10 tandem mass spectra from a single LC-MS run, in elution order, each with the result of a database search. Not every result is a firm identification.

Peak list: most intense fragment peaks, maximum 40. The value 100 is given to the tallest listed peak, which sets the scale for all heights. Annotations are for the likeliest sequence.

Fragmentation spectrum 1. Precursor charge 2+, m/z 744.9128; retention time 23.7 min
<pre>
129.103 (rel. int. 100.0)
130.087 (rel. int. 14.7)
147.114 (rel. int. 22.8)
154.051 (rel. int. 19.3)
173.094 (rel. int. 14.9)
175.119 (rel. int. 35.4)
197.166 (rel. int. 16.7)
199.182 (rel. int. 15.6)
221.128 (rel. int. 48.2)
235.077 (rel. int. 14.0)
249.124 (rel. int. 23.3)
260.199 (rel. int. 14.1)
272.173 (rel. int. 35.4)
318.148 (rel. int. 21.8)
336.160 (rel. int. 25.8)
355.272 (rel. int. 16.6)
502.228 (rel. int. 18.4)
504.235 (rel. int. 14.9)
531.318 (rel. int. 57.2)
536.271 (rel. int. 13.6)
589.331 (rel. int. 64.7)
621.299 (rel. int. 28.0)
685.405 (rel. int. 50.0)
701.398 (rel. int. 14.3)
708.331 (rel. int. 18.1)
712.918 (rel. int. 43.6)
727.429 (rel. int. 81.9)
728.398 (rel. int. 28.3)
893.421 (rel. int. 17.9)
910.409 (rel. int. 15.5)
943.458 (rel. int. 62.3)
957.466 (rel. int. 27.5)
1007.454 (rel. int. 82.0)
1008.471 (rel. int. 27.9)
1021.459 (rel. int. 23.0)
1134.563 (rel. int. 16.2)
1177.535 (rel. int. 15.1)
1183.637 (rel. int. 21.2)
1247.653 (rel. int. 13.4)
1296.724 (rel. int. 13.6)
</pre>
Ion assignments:
147.11 y1+
260.20 y2+
536.27 y4+
893.42 y7+
1021.46 y8+
1134.56 y9+
1247.65 y10+
355.27 b3+
129.10 y1-H2O+
130.09 y1-NH3+
957.47 y8-CH4SO+
502.23 y8-H2O++
1183.64 y10-CH4SO+
1296.72 y11-CH4SO+
712.92 p-CH4SO++
Candidates:
- KLLIQNQDEM[Oxidation]LK	leaning, 65%
- KILIQNQDEM[Oxidation]IK	doubtful, 25%
The sequence fits with Ile and with Leu.

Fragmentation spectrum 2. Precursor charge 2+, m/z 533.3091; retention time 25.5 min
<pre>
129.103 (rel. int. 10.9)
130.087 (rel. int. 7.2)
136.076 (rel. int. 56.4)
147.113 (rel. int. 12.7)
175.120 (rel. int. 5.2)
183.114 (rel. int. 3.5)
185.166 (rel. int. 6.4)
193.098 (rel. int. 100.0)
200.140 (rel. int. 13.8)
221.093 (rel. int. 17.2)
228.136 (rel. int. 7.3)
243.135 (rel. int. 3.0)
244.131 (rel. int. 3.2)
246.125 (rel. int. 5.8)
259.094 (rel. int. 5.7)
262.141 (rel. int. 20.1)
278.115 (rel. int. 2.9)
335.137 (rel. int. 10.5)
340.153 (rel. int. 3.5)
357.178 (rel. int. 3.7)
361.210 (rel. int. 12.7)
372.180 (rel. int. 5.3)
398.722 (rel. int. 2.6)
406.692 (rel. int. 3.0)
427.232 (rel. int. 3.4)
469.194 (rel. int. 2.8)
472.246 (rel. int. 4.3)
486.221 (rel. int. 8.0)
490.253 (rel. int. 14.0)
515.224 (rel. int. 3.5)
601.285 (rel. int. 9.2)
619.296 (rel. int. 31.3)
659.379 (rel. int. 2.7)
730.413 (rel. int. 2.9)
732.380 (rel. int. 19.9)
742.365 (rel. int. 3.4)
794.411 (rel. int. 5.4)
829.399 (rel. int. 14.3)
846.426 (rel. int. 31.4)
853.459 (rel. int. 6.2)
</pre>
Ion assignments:
147.11 y1+
659.38 y6+
398.72 y7++
853.46 y8+
427.23 y8++
129.10 y1-H2O+
130.09 y1-NH3+
185.17 a2+
Candidates:
- IVGHNSTPLK	fairly confident, 85%
Modified residues: none
Cleavages seen: 4 of 9
From protein: Elongation factor Tu, mitochondrial (TUF1, P02992)
Protein's organism: Saccharomyces cerevisiae
Stretches of unproven order: I1-V2, N5-L9

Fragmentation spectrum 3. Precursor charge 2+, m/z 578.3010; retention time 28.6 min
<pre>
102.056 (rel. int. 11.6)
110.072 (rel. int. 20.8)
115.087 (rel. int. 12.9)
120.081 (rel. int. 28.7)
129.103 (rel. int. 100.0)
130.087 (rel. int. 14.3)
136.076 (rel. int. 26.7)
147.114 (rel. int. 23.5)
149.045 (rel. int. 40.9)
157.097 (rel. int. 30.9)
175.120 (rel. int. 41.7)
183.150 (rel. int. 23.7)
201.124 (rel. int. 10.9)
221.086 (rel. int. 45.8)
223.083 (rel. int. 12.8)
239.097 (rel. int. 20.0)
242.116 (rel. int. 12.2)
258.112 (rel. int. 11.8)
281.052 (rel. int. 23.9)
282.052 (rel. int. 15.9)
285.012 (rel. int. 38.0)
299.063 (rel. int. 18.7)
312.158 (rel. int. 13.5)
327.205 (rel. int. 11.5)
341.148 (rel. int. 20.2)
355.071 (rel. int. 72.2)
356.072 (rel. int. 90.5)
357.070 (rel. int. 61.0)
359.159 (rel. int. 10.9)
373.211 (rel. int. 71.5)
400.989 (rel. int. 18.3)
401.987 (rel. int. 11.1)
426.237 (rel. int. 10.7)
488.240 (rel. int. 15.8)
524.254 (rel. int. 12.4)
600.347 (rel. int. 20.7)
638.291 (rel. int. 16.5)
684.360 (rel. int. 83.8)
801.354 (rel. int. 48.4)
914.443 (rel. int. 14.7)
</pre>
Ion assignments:
147.11 y1+
373.21 y3+
488.24 y4+
684.36 y6+
157.10 b2+
359.16 b4+
130.09 y1-NH3+
341.15 b4-H2O+
129.10 a2+
312.16 int. PVD
102.06 E immonium
Candidates:
- GVDSIPVDPEK	confident, 99%
Modified residues: none
Cleavages seen: 6 of 10
From protein: Acetyl-CoA hydrolase (ACH1, P32316)
Protein's organism: Saccharomyces cerevisiae
Stretches of unproven order: G1-V2, D3-S4, P6-V7, P9-E10

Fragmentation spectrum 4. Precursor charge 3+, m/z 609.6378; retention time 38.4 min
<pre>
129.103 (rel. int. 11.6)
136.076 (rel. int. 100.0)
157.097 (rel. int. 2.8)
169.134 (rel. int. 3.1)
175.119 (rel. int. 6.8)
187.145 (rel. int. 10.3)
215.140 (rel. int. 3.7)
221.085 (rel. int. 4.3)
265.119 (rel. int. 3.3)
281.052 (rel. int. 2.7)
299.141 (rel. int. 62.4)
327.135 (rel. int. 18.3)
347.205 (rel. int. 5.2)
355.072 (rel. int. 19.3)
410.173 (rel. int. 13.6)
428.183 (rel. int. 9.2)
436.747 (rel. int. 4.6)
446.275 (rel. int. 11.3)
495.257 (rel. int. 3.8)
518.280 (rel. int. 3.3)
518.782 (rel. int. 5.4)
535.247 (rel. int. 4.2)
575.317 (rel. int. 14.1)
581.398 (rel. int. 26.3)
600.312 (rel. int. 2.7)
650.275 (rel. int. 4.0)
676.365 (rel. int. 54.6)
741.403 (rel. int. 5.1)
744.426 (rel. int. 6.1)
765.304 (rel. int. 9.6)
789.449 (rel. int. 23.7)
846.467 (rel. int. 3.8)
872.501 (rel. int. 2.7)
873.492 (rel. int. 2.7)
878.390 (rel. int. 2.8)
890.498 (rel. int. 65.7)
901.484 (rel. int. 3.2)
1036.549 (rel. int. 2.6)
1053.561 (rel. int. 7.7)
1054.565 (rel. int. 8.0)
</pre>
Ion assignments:
175.12 y1+
535.25 y5+
650.28 y6+
765.30 y7+
878.39 y8+
136.08 Y immonium
Candidates:
- IYKEVSEVIDDGESSR selected as M+1	leaning, 80%

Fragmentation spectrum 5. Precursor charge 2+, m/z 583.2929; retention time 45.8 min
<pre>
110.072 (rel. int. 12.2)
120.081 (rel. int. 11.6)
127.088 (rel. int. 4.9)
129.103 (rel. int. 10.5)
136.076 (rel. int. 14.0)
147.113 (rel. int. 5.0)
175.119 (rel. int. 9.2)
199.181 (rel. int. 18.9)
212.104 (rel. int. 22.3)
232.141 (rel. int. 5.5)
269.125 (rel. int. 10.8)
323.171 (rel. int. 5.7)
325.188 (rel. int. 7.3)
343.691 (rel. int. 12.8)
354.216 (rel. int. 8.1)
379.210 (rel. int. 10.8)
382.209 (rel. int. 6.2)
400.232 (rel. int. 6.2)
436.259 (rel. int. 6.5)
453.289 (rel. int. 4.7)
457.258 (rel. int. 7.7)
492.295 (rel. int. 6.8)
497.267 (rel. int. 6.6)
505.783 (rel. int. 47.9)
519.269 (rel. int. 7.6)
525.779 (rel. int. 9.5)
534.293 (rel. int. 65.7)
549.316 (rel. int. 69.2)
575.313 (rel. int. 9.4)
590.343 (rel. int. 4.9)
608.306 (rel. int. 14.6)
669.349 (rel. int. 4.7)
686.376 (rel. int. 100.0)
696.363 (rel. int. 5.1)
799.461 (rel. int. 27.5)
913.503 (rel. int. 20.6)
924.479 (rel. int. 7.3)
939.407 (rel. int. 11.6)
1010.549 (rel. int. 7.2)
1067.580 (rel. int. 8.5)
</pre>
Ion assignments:
147.11 y1+
608.31 y5+
939.41 y8+
129.10 y1-H2O+
199.18 a2+
136.08 Y immonium
Candidates:
- IIDTDPNSYK	leaning, 65%

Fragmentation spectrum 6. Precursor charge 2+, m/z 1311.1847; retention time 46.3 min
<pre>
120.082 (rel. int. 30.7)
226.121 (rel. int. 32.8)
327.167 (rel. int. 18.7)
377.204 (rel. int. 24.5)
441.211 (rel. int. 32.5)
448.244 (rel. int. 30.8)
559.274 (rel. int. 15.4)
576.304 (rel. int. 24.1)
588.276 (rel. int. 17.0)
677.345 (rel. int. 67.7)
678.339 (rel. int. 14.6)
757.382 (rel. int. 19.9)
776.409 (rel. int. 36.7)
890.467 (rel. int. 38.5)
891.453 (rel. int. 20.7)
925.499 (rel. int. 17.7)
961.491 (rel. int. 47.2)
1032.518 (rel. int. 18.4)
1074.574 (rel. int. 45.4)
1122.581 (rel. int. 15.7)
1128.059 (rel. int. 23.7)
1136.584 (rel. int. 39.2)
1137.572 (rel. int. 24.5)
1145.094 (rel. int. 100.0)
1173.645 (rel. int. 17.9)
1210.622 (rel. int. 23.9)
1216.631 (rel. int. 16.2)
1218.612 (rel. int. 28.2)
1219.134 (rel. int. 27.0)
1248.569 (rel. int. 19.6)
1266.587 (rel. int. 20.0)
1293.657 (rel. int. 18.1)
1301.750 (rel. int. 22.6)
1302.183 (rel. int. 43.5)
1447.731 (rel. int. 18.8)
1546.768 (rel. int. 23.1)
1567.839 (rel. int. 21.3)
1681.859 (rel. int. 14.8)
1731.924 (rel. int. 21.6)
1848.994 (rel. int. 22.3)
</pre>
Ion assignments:
377.20 y3+
448.24 y4+
576.30 y5+
677.35 y6+
776.41 y7+
890.47 y8+
961.49 y9+
1074.57 y10+
1173.65 y11+
1032.52 y19++
1145.09 y21++
1218.61 y22++
1447.73 b13+
1546.77 b14+
1122.58 b21++
559.27 y5-NH3+
1136.58 y21-NH3++
1302.18 p-NH3++
226.12 int. PQ
327.17 int. PQT
441.21 int. PQTN
120.08 F immonium
Candidates:
- ALFPQTNPANHQQVLANVTQATEK selected as M+1	confident, 99%
Modified residues: none
Cleavages seen: 12 of 23
From protein: Delta-1-pyrroline-5-carboxylate dehydrogenase, mitochondrial (PUT2, P07275)
Protein's organism: Saccharomyces cerevisiae
Stretches of unproven order: A1-L2, P4-Q5, T6-Q13, T22-K24

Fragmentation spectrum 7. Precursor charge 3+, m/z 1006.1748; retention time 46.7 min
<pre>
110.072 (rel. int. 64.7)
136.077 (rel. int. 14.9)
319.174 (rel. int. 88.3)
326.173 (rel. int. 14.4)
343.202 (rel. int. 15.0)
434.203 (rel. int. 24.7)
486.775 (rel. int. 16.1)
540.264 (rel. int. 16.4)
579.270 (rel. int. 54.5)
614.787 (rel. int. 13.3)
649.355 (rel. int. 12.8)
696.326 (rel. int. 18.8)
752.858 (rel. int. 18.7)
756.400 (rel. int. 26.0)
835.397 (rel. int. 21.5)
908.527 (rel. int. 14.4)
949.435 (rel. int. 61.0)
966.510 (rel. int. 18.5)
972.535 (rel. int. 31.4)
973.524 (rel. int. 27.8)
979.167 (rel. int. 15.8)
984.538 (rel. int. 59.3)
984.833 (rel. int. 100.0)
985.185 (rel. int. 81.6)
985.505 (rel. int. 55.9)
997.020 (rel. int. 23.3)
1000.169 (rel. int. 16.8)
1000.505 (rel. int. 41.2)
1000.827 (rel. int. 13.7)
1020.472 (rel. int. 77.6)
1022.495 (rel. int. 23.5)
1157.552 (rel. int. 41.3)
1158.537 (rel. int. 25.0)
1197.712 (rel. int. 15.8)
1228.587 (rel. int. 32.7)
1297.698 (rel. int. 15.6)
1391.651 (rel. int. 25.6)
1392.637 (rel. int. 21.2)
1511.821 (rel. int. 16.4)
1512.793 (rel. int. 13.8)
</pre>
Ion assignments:
319.17 y3+
434.20 y4+
835.40 y8+
949.44 y9+
1020.47 y10+
1157.55 y11+
579.27 y11++
1228.59 y12+
614.79 y12++
1391.65 y13+
696.33 y13++
752.86 y14++
1022.50 y19++
972.54 b9+
486.78 b9++
1297.70 b12+
649.36 b12++
1511.82 b14+
756.40 b14++
1000.17 p-NH3+++
326.17 int. PVE
110.07 H immonium
136.08 Y immonium
1000.51 p-NH3+++ isotope
Candidates:
- RLGVIAM[Oxidation]NTPVEVDIYAHANSTNVN[Deamidated]GSR selected as M+1	tentative, 50%

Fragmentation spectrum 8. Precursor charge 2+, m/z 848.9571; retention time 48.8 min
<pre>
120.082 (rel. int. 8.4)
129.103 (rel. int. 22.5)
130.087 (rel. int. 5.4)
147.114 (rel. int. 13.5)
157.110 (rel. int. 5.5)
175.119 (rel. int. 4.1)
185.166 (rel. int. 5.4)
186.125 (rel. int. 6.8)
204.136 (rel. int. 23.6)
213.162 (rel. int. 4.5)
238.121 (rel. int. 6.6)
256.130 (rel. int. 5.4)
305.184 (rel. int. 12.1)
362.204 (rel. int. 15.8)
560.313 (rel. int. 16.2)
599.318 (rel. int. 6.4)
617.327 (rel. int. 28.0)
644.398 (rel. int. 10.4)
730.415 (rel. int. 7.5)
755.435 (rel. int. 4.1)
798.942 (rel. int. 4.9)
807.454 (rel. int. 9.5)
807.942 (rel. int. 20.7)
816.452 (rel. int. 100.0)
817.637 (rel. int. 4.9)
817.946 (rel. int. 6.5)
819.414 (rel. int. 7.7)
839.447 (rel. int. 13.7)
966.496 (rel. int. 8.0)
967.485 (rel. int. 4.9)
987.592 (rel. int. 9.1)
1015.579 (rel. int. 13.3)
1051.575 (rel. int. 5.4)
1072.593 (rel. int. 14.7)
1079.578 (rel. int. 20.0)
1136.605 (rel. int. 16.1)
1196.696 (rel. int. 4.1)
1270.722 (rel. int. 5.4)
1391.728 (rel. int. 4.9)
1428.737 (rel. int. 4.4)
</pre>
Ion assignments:
147.11 y1+
204.14 y2+
305.18 y3+
362.20 y4+
560.31 y6+
617.33 y7+
730.42 y8+
819.41 b7+
966.50 b8+
1079.58 b9+
1136.61 b10+
1391.73 b13+
129.10 y1-H2O+
130.09 y1-NH3+
186.13 y2-H2O+
599.32 y7-H2O+
1015.58 b9-CH4SO+
816.45 p-CH4SO++
839.45 p-H2O++
238.12 int. GPT-H2O
256.13 int. GPT
120.08 F immonium
Candidates:
- RPIASFM[Oxidation]FLGPTGTGK selected as M+1	confident, 99%
Modified residues: oxidation on M7
Cleavages seen: 8 of 15
From protein: Heat shock protein 78, mitochondrial (HSP78, P33416)
Protein's organism: Saccharomyces cerevisiae
Stretches of unproven order: R1-M7, P11-T12

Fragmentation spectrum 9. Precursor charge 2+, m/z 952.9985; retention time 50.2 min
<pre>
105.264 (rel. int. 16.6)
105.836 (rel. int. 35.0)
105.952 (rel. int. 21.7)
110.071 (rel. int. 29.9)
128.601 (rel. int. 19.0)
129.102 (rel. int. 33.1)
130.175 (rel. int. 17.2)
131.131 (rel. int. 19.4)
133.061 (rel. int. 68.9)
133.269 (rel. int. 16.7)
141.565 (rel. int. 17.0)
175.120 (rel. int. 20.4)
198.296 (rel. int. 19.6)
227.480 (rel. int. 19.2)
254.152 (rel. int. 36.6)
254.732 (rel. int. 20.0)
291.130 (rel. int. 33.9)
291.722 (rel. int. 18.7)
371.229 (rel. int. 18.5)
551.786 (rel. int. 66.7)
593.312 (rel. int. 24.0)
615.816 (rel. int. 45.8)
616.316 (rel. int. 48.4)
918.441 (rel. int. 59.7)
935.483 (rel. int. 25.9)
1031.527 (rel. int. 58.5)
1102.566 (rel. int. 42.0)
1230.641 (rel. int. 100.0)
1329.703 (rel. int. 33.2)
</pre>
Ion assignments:
133.06 y1+
291.13 y3+
371.23 b3+
918.44 b8+
1031.53 b9+
1102.57 b10+
551.79 b10++
615.82 b11++
1329.70 b12+
616.32 b11++ isotope
Candidates:
- KEITTSEEIAQVATISAN	fairly confident, 90%
Modified residues: none
Cleavages seen: 8 of 17
From protein: Heat shock protein 60, mitochondrial (HSP60, P19882)
Protein's organism: Saccharomyces cerevisiae
Stretches of unproven order: K1-I3, T4-E8, A13-I15, S16-A17

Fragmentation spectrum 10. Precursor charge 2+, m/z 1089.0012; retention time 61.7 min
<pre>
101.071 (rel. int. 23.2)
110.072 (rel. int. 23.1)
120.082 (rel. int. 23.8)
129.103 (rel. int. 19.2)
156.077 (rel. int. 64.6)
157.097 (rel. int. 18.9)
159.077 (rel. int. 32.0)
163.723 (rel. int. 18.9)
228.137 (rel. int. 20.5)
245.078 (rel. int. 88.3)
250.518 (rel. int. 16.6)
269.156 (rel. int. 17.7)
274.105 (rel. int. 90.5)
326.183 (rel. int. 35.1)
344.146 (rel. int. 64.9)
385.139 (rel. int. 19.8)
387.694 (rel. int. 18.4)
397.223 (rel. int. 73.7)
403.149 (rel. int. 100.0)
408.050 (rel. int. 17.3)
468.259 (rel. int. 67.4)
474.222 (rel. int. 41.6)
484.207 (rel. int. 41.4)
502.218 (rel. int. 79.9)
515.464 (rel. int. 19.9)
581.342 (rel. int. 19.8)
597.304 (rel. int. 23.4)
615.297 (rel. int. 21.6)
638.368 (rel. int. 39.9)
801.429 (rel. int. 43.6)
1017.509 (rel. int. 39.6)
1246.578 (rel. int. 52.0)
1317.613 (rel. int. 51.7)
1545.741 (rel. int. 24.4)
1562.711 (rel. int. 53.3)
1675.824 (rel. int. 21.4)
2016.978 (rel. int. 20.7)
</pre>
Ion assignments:
156.08 y1+
326.18 y3+
397.22 y4+
468.26 y5+
581.34 y6+
638.37 y7+
801.43 y8+
1017.51 y10+
1246.58 y12+
1317.61 y13+
1562.71 y15+
159.08 b2+
274.11 b3+
403.15 b4+
502.22 b5+
615.30 b6+
385.14 b4-H2O+
484.21 b5-H2O+
474.22 a5+
228.14 int. IN
245.08 int. DE
344.15 int. DEV
110.07 H immonium
Candidates:
- SADEVINMANDSEYGLAAGIH	confident, 99%
Modified residues: none
Cleavages seen: 15 of 20
From protein: Potassium-activated aldehyde dehydrogenase, mitochondrial (ALD4, P46367)
Protein's organism: Saccharomyces cerevisiae
Stretches of unproven order: S1-A2, N7-M8, N10-D11, S12-E13, G19-I20

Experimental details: The sample was obtained from Saccharomyces cerevisiae. Experimental condition: material: mitochondria; genotype: fmp40 deletion; method: Orbitrap Exploris 480, DDA positive mode. Peptides were generated by digestion with trypsin. Note that fragmentation was by HCD.